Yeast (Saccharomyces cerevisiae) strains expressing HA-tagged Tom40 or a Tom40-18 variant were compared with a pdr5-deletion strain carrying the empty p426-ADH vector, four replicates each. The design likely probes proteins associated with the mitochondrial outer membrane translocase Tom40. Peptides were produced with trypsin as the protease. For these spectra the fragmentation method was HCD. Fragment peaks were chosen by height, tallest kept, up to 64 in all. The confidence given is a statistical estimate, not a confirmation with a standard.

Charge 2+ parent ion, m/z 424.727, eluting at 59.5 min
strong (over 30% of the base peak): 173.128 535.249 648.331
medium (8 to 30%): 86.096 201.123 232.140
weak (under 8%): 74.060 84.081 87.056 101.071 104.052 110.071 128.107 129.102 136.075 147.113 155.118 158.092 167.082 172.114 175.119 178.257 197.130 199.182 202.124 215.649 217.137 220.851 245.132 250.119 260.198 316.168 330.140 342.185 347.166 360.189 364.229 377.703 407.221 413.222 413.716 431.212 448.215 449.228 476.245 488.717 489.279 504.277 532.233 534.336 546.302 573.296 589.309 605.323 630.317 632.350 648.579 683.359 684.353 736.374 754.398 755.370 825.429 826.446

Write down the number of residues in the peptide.
The peptide is 8 residues long.

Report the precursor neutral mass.
The expression (m/z − 1.00728) × 2 evaluates to 847.439 Da.

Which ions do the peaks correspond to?
- a2, 173.128
- y6, 648.331
- y5, 535.249
- b2, 201.123
- y2, 232.140
- imm. L/I, 86.096
- y1, 175.119
- y4, 448.215
- y6-H2O, 630.317
- y1-NH3, 158.092
- y3, 347.166
- imm. T, 74.060
- y3-NH3, 330.140

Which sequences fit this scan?
- SILSTDGR (very high, 99%)

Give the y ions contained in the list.
y1, y2, y3, y4, y5 and y6.

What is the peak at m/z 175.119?
mz=175.119; ion=y1; description=the last residue (R), charge 1+

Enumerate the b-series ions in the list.
b2.

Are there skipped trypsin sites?
Missed cleavages: none.